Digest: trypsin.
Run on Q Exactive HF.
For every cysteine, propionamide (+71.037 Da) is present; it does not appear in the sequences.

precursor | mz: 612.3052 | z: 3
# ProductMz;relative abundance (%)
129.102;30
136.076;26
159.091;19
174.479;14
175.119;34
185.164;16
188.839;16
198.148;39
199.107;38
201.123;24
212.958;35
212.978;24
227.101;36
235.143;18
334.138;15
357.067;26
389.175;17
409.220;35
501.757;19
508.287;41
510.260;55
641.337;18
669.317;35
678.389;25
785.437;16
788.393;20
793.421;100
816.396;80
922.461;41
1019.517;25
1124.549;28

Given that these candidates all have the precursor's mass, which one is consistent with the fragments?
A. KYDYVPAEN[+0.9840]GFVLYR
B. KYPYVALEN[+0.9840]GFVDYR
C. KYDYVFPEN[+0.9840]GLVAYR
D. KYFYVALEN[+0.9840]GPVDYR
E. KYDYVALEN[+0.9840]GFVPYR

KYDYVFPEN[+0.9840]GLVAYR, listed as C.

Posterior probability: 0.99
Assigned peaks: y1 175.119, y3 409.220, y4 508.287, y6 678.389, y7 793.421, y8 922.461, y9 1019.517, y9^2 510.260, b5 669.317, b6 816.396, a6 788.393, int PE-CO 199.107, int PE 227.101, imm. Y 136.076